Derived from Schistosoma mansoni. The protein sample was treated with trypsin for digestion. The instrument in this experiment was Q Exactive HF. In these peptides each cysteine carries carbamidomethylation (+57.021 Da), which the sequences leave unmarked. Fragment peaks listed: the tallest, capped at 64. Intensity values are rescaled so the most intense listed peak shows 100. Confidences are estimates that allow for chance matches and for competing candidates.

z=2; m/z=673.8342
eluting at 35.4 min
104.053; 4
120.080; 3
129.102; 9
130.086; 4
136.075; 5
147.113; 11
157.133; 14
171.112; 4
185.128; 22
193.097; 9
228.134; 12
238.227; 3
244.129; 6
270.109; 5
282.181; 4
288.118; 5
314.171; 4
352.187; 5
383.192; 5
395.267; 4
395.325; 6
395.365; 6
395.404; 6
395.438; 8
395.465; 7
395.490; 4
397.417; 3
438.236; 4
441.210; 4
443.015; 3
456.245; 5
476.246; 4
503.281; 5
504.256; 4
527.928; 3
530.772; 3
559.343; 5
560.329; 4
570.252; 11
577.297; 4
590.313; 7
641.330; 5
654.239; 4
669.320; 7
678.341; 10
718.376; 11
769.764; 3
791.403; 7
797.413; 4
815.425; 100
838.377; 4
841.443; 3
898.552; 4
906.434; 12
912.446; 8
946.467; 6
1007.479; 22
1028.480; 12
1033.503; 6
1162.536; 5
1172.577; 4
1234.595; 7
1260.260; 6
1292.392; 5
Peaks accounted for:
147.113: y1
503.281: y5
590.313: y6
718.376: y8
815.425: y9
946.467: y10
1033.503: y11
1162.536: y12
185.128: b2
314.171: b3
129.102: y1-H2O
130.086: y1-NH3
797.413: y9-H2O
383.192: b4-H2O
157.133: a2
270.109: internal-AES-H2O
288.118: internal-AES
441.210: internal-PGASGA
104.053: imm(M)
Proposed sequence: LAESMPGASGAEVK - 99%
Error: -0.7 ppm; Bonds covered: 8 of 13; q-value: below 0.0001; Precursor neutral mass: 1345.654 Da
Looks chimeric with: IGGLTDTVSHGYK (2+), giving b2 171.112, b3 228.134, y4 504.256, y7 791.403, y8 906.434, y9 1007.479